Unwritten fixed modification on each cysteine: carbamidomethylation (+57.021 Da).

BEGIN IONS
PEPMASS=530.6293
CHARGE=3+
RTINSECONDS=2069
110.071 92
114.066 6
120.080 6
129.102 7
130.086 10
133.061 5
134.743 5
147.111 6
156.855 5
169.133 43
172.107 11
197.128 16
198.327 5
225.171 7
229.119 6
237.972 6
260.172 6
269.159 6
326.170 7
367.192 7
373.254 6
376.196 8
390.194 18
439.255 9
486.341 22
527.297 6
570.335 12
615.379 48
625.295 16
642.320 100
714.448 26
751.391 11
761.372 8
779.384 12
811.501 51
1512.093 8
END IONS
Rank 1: RLEAGDHPVELLAR[Methyl]
Confidence: 0.90
Mods: methylation on R14 | Calculated monoisotopic mass: 1588.8685 Da | Mass error: -1.6 ppm | Intensity explained: 81% | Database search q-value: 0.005 | Source protein: SPARC (Sparc, P16975) | Precursor neutral mass: 1588.866 Da | Order not fixed by the main ion series: R1-G5, A13-R14
Peak identities:
| m/z | ion |
|---|---|
| 110.07 | Imm-H |
| 169.13 | internal PV-CO |
| 172.11 | y1-NH3 |
| 197.13 | internal PV |
| 229.12 | internal VE |
| 260.17 | y2 |
| 326.17 | internal PVE |
| 373.25 | y3 |
| 390.19 | b7²⁺ |
| 439.26 | internal PVEL |
| 486.34 | y4 |
| 527.30 | b5 |
| 615.38 | y5 |
| 625.30 | b6-NH3 |
| 642.32 | b6 |
| 714.45 | y6 |
| 761.37 | b7-H2O |
| 779.38 | b7 |
| 811.50 | y7 |

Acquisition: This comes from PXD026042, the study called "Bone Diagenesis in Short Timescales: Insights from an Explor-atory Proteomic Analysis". The sample is from Rattus rattus. Sample details: material: limb bone; extract: acid-insoluble guanidine hydrochloride extract. Proteolytic enzyme: trypsin. MS used: Q Exactive HF.